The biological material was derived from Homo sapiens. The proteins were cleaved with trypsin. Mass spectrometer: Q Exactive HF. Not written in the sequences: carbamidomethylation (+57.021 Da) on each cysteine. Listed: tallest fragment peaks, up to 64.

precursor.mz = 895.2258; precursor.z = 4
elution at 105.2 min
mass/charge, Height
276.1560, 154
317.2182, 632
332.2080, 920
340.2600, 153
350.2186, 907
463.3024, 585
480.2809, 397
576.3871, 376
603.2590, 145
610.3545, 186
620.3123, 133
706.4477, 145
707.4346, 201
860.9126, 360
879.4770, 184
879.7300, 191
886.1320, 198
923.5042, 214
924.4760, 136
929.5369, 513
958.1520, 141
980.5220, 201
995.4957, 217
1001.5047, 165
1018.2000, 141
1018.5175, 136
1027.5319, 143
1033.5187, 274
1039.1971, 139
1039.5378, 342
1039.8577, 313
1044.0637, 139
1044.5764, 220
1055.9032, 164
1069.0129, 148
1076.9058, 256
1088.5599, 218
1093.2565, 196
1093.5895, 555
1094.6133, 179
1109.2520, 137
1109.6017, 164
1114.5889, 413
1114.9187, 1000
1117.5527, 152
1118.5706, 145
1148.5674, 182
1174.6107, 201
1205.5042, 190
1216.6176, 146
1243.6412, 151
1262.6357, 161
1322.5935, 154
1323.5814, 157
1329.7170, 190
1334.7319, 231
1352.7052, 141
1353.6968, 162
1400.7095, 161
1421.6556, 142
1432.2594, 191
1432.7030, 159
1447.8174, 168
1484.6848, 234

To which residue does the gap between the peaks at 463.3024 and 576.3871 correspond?
Gap 113.0847: leucine or isoleucine (L/I), residue mass 113.0841.

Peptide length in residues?
The peptide has 32 residues.

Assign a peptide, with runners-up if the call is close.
{"HVIILMTDGLHNM(+15.99)GGDPITVIDEIRDLLYIGK": 0.99}

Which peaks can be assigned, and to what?
317.2182 is y3, 480.2809 is y4, 706.4477 is y6, 610.3545 is y10++, 1334.7319 is y11, 1447.8174 is y12, 929.5369 is y16++, 1044.0637 is y19++, 1174.6107 is y21++, 1001.5047 is y27+++, 1039.1971 is y28+++, 1114.5889 is y30+++, 350.2186 is b3, 463.3024 is b4, 576.3871 is b5, 707.4346 is b6, 923.5042 is b8, 980.5220 is b9, 860.9126 is b16++, 958.1520 is b26+++, 332.2080 is b3-H2O, 340.2600 is internal-IIL, 1039.5378 is y28+++ iso1, 1114.9187 is y30+++ iso1

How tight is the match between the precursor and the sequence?
The error is +1.6 ppm relative to the theoretical m/z of 895.2244.

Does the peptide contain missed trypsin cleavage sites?
n = 1; after R25.

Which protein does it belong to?
Complement factor B (CFB, P00751), residues 382 to 413.

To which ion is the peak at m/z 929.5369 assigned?
That's y16++ at m/z 929.5369, in other words the last 16 residues (PITVIDEIRDLLYIGK), charge 2+.